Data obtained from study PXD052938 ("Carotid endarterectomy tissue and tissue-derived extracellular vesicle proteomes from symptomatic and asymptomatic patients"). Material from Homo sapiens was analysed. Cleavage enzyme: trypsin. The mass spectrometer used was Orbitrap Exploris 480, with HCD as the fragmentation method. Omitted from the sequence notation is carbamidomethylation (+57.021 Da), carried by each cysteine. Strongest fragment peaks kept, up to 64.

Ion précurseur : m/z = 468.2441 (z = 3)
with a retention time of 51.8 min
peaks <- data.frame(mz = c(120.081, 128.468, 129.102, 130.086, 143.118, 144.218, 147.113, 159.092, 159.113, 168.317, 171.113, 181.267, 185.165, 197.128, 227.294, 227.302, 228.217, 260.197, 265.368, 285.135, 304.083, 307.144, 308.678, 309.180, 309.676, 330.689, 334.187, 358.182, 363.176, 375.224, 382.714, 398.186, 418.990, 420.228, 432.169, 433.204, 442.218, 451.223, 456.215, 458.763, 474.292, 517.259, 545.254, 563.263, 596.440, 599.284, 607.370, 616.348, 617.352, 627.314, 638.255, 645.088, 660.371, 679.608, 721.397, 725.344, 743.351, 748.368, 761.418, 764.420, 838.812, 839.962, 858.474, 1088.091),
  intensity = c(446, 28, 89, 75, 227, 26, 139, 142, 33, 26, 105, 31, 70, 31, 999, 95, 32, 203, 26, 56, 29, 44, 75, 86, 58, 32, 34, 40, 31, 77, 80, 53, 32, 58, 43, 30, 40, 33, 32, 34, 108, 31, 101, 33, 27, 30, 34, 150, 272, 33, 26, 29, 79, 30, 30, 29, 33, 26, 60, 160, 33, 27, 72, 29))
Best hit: IM(ox)HFPTWVDLK
Match confidence: very high, 99%
Also possible: none close
Elemental formula: C67H99N15O16S; Monoisotopic mass: 1401.7115 Da; Source protein: ATP-dependent RNA helicase DDX1 (DDX1, Q92499); Taxon: Homo sapiens; Order not fixed by the main ion series: I1-H3
Peak identities: 147.113 is y1+ +K, 260.197 is y2+ +L, 375.224 is y3+ +D, 474.292 is y4+ +V, 660.371 is y5+ +W, 330.689 is y5++, 761.418 is y6+ +T, 858.474 is y7+ +P, 398.186 is b3+ +IM(ox)H, 545.254 is b4+ +F, 743.351 is b6+ +PT, 129.102 is y1-H2O+, 130.086 is y1-NH3+, 197.128 is b2-CH4SO+, 334.187 is b3-CH4SO+, 725.344 is b6-H2O+, 363.176 is b6-H2O++, 456.215 is b7-H2O++, 563.263 is b9-H2O++, 517.259 is a4+, 432.169 is int(M(ox)HF), 599.284 is int(PTWVD), 120.081 is F immonium, 159.092 is W immonium